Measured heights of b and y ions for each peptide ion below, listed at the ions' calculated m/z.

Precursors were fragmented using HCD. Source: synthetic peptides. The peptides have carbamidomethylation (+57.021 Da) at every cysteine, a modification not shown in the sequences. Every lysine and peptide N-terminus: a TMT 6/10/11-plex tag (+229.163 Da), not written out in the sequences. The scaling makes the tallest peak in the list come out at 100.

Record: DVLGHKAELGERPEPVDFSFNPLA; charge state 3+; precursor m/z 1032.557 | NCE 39
203.139 27 y2
300.192 50 y3
345.197 100 b1
414.235 4 y4
444.266 56 b2
554.848 19 b6^2+
557.350 38 b3
590.366 11 b7^2+
614.371 33 b4
654.887 27 b8^2+
711.429 7 b9^2+
739.940 6 b10^2+
751.430 17 b5
804.461 12 b11^2+
882.512 6 b12^2+
995.560 12 b14^2+
1093.620 4 b16^2+
1108.688 7 b6
1151.134 45 b17^2+
1179.725 6 b7
1224.668 4 b18^2+
1268.184 5 b19^2+
1308.768 7 b8
1398.740 8 b21^2+

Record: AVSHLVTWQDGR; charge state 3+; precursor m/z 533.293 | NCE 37
175.119 17 y1
232.140 69 y2
301.207 7 b1
312.687 100 b4^2+
347.167 17 y3
369.229 24 b5^2+
400.276 19 b2
418.763 6 b6^2+
469.287 15 b7^2+
475.226 11 y4
487.308 75 b3
624.367 58 b4
661.305 20 y5
737.451 5 b5
762.353 50 y6
861.421 36 y7
974.505 11 y8

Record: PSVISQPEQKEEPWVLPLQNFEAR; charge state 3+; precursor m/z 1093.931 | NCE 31
246.156 14 y2
513.323 14 b3
626.407 14 b4
776.959 14 b10^2+
841.498 57 b6
906.001 100 b12^2+
974.505 43 y8
1047.567 14 b14^2+
1087.589 29 y9
1097.101 29 b15^2+
1153.643 57 b16^2+
1220.147 29 y18^2+
1469.790 29 y12

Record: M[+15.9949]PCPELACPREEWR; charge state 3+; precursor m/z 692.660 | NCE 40
175.119 83 y1
361.198 100 y2
377.206 21 b1
436.722 11 y6^2+
490.241 14 y3
516.738 4 y7^2+
552.256 3 y8^2+
608.798 26 y9^2+
619.283 12 y4
634.289 14 b3
673.320 3 y10^2+
721.846 45 y11^2+
801.861 10 y12^2+
850.388 69 y13^2+
860.384 10 b5
872.437 7 y6
1103.505 6 y8
1442.685 9 y11

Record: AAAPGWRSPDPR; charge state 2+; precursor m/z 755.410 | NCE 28
175.119 17 y1
272.172 100 y2
301.207 2 b1
372.244 4 b2
443.282 7 b3
597.356 1 b5
619.828 6 b10^2+
783.435 1 b6
939.536 2 b7
1026.568 1 b8
1238.648 56 b10

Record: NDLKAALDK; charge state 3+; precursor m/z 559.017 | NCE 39
344.213 21 b1
376.276 100 y1
459.240 86 b2
465.295 30 b4^2+
491.303 26 y2
500.813 26 b5^2+
536.332 39 b6^2+
552.363 17 y6^2+
572.324 15 b3
592.874 15 b7^2+
604.387 21 y3
608.905 68 y7^2+
650.387 54 b8^2+
666.419 12 y8^2+
675.424 18 y4
746.461 22 y5
929.582 1 b4
1000.619 2 b5
1071.656 2 b6

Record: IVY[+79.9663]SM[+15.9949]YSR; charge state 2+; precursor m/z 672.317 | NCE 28
175.119 65 y1
262.151 47 y2
343.254 100 b1
425.214 26 y3
442.323 29 b2
659.282 7 y5
685.352 15 b3
772.384 14 b4
902.311 8 y6
919.420 23 b5
1001.380 34 y7
1082.483 18 b6
1169.515 13 b7

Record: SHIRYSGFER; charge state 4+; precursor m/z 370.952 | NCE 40
175.119 100 y1
226.119 7 y3^2+
227.634 8 b2^2+
241.820 8 b4^3+
284.176 2 b3^2+
296.175 4 b5^3+
304.162 52 y2
317.202 38 b1
362.227 21 b4^2+
443.758 4 b5^2+
451.230 15 y3
454.261 54 b2
457.728 4 y7^2+
487.274 6 b6^2+
508.251 11 y4
514.270 7 y8^2+
515.785 3 b7^2+
567.345 10 b3
595.283 9 y5
758.347 10 y6

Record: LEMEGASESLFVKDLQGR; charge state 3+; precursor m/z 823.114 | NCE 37
175.119 21 y1
232.140 9 y2
343.254 38 b1
360.199 8 y3
472.297 41 b2
473.283 100 y4
522.822 4 y7^2+
588.310 15 y5
596.356 12 y8^2+
603.337 14 b3
652.898 7 y9^2+
696.414 22 y10^2+
732.380 28 b4
789.401 20 b5
860.439 26 b6
868.481 22 y14^2+
933.002 9 y15^2+
940.516 11 b13^2+
945.568 16 y6
947.471 10 b7
998.029 42 b14^2+
998.522 55 y16^2+
1044.636 8 y7
1054.571 9 b15^2+
1063.043 16 y17^2+
1076.513 15 b8
1147.111 11 b17^2+
1163.545 12 b9
1191.705 14 y8

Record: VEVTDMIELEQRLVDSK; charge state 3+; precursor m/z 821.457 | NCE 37
329.239 28 b1
376.276 15 y1
458.281 32 b2
463.308 100 y2
473.798 2 y6^2+
537.827 50 y7^2+
557.350 17 b3
578.335 17 y3
658.397 7 b4
658.890 27 y9^2+
677.403 20 y4
723.412 4 y10^2+
773.424 42 b5
779.954 4 y11^2+
790.487 12 y5
836.943 9 b12^2+
845.474 34 y12^2+
902.987 7 y13^2+
904.465 25 b6
953.511 10 y14^2+
1000.532 55 b15^2+
1003.045 9 y15^2+
1017.549 12 b7
1067.567 18 y16^2+
1146.591 18 b8
1259.675 4 b9
1388.718 5 b10